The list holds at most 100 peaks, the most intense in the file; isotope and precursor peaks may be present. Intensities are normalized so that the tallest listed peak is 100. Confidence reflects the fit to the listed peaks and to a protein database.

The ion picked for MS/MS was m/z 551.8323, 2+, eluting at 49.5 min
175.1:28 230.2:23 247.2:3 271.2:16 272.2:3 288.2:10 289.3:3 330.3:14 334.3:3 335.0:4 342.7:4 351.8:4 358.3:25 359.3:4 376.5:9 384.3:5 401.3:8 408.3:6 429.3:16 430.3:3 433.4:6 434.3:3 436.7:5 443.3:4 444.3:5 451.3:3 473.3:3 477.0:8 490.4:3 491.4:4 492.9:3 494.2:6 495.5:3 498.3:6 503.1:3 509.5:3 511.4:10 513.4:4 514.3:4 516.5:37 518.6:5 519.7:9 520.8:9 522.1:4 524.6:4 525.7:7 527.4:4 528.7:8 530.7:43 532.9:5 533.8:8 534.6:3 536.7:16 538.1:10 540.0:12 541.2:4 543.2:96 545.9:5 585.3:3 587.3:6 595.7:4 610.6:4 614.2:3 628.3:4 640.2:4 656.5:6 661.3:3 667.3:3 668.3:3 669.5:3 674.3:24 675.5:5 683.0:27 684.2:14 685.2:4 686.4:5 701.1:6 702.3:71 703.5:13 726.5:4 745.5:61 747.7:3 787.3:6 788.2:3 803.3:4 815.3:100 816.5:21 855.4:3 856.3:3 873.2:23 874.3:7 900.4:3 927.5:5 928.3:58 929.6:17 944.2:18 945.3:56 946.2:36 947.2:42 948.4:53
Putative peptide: [+229.1629]-QASWIIR - 0.99
Modified residues: a TMT 6/10/11-plex tag on the N-terminus | Bond coverage: 6 of 6 | Protein: Protein APCDD1 (APCDD1, Q8J025) | Position in protein: 132-138 | Stretches of unproven order: none
Annotated peaks:
815.3 → b5
543.2 → precursor-H2O(2+)
702.3 → b4
745.5 → y6
928.3 → b6
516.5 → b3
175.1 → y1
358.3 → b1
674.3 → y5
816.5 → b5 13C
429.3 → b2
271.2 → y2-NH3
330.3 → a1
703.5 → b4 13C
288.2 → y2
401.3 → y3 or a2
498.3 → b3-H2O
587.3 → y4
675.5 → y5 13C
359.3 → b1 13C
430.3 → b2 13C

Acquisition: Biological source: Homo sapiens. Conditions of this sample: run type: fraction series; material: hiPSC-derived pancreatic endocrine cells and adult pancreatic islets (mixed in TMT pool); extract: basic pH reversed-phase peptide fraction. Protein cleavage by trypsin. Instrument: Orbitrap Fusion, CID. Fragment m/z values are accurate only to about 0.5.